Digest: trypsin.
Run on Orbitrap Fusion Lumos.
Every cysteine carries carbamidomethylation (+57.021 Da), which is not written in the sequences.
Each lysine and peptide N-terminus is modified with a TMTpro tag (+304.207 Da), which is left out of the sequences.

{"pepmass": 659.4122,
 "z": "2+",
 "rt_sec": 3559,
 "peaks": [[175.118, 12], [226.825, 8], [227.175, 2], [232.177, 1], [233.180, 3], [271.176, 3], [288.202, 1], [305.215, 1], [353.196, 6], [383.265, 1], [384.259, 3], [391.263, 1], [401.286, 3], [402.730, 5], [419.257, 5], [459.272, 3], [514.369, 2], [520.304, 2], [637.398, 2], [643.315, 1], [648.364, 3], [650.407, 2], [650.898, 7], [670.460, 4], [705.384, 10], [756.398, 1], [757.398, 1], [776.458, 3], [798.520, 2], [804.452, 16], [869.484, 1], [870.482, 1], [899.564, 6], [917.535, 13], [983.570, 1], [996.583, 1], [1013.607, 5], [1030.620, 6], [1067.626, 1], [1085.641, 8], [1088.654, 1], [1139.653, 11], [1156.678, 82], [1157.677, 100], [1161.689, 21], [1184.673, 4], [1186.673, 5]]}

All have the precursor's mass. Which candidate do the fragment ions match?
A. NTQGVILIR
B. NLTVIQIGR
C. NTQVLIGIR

A
Matched b and y ion counts: 14 for A, 3 for B and 9 for C.

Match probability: 0.99
Fragment ions:
ion	m/z
b5	804.452
b6	917.535
y1	175.118
b4	705.384
parent-NH3++	650.898
b7	1030.620
y8	899.564
b1	419.257
y6	670.460
y2-NH3	271.176
b3	648.364
a5	776.458
y3-NH3	384.259
y3	401.286
parent-H2O++	650.407
y4	514.369
y7	798.520
b2	520.304
intact tag	305.215
a1	391.263
y2	288.202
internal GVIL	383.265